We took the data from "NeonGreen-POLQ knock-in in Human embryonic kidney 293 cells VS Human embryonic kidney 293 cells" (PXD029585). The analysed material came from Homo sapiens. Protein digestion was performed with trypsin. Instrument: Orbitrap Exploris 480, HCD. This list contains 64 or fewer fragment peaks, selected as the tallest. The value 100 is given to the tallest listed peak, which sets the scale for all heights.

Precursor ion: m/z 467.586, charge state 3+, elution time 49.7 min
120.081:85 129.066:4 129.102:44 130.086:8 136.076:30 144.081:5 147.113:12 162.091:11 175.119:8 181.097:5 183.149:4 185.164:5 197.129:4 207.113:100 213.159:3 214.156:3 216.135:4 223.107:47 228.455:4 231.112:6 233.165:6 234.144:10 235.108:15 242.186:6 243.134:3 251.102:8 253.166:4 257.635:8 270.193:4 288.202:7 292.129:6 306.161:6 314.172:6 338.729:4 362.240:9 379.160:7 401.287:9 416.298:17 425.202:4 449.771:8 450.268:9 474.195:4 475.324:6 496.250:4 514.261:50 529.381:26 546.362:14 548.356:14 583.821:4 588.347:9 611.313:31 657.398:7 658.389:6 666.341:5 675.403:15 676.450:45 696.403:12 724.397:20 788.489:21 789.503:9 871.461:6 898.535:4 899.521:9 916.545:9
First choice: SFSYQLEALKSK (99%)
Mods: none; Chemical formula: C64H101N15O20; Theoretical neutral mass: 1399.7347 Da; Intensity explained: 58%; Source protein: Ubiquitin carboxyl-terminal hydrolase 36 (USP36, Q9P275); Location: 48-59; Precursor neutral mass: 1399.736 Da
Explained peaks: imm. F = 120.081, y_1-H2O+ = 129.102, y_1-NH3+ = 130.086, imm. Y = 136.076, y_1+ = 147.113, a_2+ = 207.113, y_2-H2O+ = 216.135, internal SY-CO = 223.107, y_2+ = 234.144, b_2+ = 235.108, internal LK = 242.186, internal LE = 243.134, internal SY = 251.102, internal YQ = 292.129, internal LEA = 314.172, y_3+ = 362.240, internal SYQ = 379.160, y_8-H2O++ = 449.771, y_8-NH3++ = 450.268, y_4+ = 475.324, y_5+ = 546.362, y_10++ = 583.821, y_6-H2O+ = 657.398, y_6+ = 675.403, y_7+ = 788.489, y_8-H2O+ = 898.535, y_8-NH3+ = 899.521, y_8+ = 916.545
Another precursor seems to contribute: IREDPLFIIRK (3+, m/z 467.29): b_2+ = 270.193, y_3+ = 416.298, b_4+ = 514.261, y_4+ = 529.381, b_5+ = 611.313, y_5+ = 676.450, b_6+ = 724.397, b_7+ = 871.461